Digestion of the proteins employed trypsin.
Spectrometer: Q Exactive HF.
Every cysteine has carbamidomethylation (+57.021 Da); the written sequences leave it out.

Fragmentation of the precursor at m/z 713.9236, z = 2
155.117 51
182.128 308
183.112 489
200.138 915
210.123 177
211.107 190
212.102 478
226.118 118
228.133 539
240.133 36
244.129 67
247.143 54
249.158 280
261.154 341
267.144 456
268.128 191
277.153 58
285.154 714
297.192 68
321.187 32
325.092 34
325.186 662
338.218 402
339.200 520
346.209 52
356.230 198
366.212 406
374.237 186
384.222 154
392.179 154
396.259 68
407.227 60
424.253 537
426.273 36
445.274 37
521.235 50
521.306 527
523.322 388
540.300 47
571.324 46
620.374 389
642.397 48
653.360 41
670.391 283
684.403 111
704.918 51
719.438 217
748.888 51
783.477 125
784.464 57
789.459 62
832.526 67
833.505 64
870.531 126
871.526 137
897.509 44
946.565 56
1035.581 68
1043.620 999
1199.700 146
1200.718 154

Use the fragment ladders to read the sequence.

The precursor ion at m/z 713.9236 carries charge 2+, so its neutral mass is 1425.833 Da.

y series read C-terminus first; origin at water plus a proton (19.018):
y2 261.154: +242.136 = possibly E + L/I, or K + N
y3 374.237: +113.083 = L/I
y4 521.306: +147.069 = F
y5 620.374: +99.068 = V
y6 719.438: +99.064 = V
y7 832.526: +113.088 = L/I
y8 946.565: +114.039 = N
y9 1043.620: +97.055 = P
y11 1199.700: +156.080 = possibly G + V
Last y ion to whole peptide (MH+): 227.14 = possibly A + R, or L/I + N, or Q + V

For the b series, read from the N-terminus and start from a proton (1.007):
b2 228.133: +227.126 = possibly A + R, or L/I + N, or Q + V
b3 285.154: +57.021 = G
b4 384.222: +99.068 = V

Combined: {227.126}GVPNLVVFL{242.136}. These steps give only the mass of each gap. Read L as L or I.

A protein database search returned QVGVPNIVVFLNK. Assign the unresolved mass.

Gap 227.126 -> QV (227.127)
Gap 242.136 -> NK (242.138)
Peptide mass: 1425.834 Da (calculated).

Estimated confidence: 99%
Annotation: a2 at 200.14; b2-18 at 210.12; b2-17 at 211.11; internal PN at 212.10; b2 at 228.13; y2-17 at 244.13; internal VF at 247.14; y2 at 261.15; b3-18 at 267.14; b3-17 at 268.13; b3 at 285.15; internal PNI at 325.19; internal VVF at 346.21; y3-18 at 356.23; b4-18 at 366.21; y3 at 374.24; b4 at 384.22; internal VPNI at 424.25; y4 at 521.31; internal PNIVV at 523.32; y5 at 620.37; internal PNIVVF at 670.39; precursor-18^2 at 704.92; y6 at 719.44; b8-18 at 789.46; y7 at 832.53; y8 at 946.57; y9 at 1043.62; y11 at 1199.70